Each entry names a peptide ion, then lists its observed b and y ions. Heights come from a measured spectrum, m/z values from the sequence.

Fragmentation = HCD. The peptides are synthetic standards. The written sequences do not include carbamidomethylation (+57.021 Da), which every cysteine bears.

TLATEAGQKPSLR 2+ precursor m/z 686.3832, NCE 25
[
175.119   14 [y1]
215.139   33 [b2]
286.176   21 [b3]
387.224   11 [b4]
428.754   5 [y8++]
472.288   62 [y4]
493.275   6 [y9++]
516.266   10 [b5]
543.799   49 [y10++]
579.317   100 [y11++]
587.304   9 [b6]
600.383   21 [y5]
635.859   8 [y12++]
644.325   20 [b7]
728.441   7 [y6]
772.384   5 [b8]
785.463   45 [y7]
856.500   61 [y8]
900.479   7 [b9]
985.543   30 [y9]
1086.590   27 [y10]
1157.627   27 [y11]
]

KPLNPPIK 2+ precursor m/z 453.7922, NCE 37
[
147.113   41 [y1]
226.155   10 [b2]
357.250   11 [y3]
389.745   7 [y7++]
453.282   9 [b4]
454.302   100 [y4]
550.335   11 [b5]
568.345   24 [y5]
681.429   8 [y6]
778.482   47 [y7]
]

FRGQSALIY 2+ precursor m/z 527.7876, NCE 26
[
182.081   29 [y1]
295.165   17 [y2]
304.177   1 [b2]
324.167   5 [b6++]
361.198   1 [b3]
380.709   15 [b7++]
408.249   1 [y3]
437.251   4 [b8++]
479.286   1 [y4]
489.257   1 [b4]
576.289   1 [b5]
647.326   15 [b6]
760.410   100 [b7]
873.494   41 [b8]
]

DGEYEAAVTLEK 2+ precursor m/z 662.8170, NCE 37
[
147.113   22 [y1]
173.056   82 [b2]
276.155   38 [y2]
302.098   100 [b3]
389.239   40 [y3]
465.162   6 [b4]
490.287   84 [y4]
589.356   31 [y5]
594.204   2 [b5]
660.393   41 [y6]
665.241   1 [b6]
731.430   68 [y7]
736.278   1 [b7]
860.472   42 [y8]
1023.536   26 [y9]
]

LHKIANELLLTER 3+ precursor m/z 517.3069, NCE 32
[
175.119   12 [y1]
251.150   18 [b2]
259.650   3 [y4++]
304.162   4 [y2]
316.192   2 [y5++]
339.208   1 [b6++]
379.245   3 [b3]
403.730   21 [b7++]
405.209   43 [y3]
460.272   19 [b8++]
492.329   6 [b4]
516.814   5 [b9++]
518.293   90 [y4]
563.366   5 [b5]
631.377   100 [y5]
650.385   7 [y11++]
677.409   3 [b6]
718.915   5 [y12++]
744.461   19 [y6]
806.452   17 [b7]
873.504   5 [y7]
919.536   11 [b8]
987.547   1 [y8]
1032.620   3 [b9]
1058.584   4 [y9]
1171.668   3 [y10]
]

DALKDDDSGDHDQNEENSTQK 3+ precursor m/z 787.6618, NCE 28
[
147.113   14 [y1]
187.071   15 [b2]
275.171   13 [y2]
300.155   12 [b3]
543.277   8 [b5]
585.239   19 [b11++]
642.752   24 [b12++]
665.287   26 [y11++]
706.782   18 [b13++]
773.331   27 [b7]
794.827   55 [y14++]
828.324   10 [b15++]
892.846   10 [b16++]
909.854   23 [y16++]
949.422   14 [y8]
949.867   9 [b17++]
967.368   100 [y17++]
1031.415   51 [y18++]
1032.412   23 [b10]
1077.481   16 [y9]
1087.957   10 [y19++]
1192.508   20 [y10]
]

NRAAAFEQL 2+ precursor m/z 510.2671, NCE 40
[
132.102   27 [y1]
260.160   5 [y2]
271.151   14 [b2]
316.169   1 [b6++]
342.188   6 [b3]
413.226   23 [b4]
484.263   100 [b5]
631.331   85 [b6]
760.374   53 [b7]
888.432   7 [b8]
]

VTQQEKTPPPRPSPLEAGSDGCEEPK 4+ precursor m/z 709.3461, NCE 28
[
147.113   4 [y1]
201.123   9 [b2]
244.166   47 [y2]
329.182   2 [b3]
331.644   2 [y5++]
360.155   2 [y6++]
373.208   6 [y3]
408.217   4 [b7++]
417.669   5 [y7++]
456.743   3 [b8++]
457.241   6 [b4]
461.185   12 [y8++]
482.928   4 [b13+++]
489.695   8 [y9++]
502.251   8 [y4]
505.269   3 [b9++]
515.279   3 [b14+++]
525.214   14 [y10++]
552.974   4 [b15+++]
586.283   8 [b5]
589.735   1 [y11++]
595.988   15 [b16+++]
619.667   3 [b17+++]
631.846   3 [b11++]
638.674   3 [b18+++]
662.281   9 [y5]
667.685   2 [b19+++]
673.986   8 [y19+++]
714.378   5 [b6]
719.303   42 [y6]
723.889   40 [b13++]
725.034   2 [b21+++]
772.415   2 [b14++]
815.426   25 [b7]
828.957   57 [b15++]
834.330   34 [y7]
878.754   3 [y24+++]
893.478   100 [b16++]
912.436   7 [y25+++]
913.423   6 [y17++]
921.362   26 [y8]
928.997   18 [b17++]
957.508   13 [b18++]
961.949   6 [y18++]
978.383   43 [y9]
1001.024   2 [b19++]
1010.476   5 [y19++]
1049.420   17 [y10]
1058.537   2 [b20++]
1061.000   1 [y20++]
1087.048   2 [b21++]
1167.063   1 [b22++]
1178.463   4 [y11]
]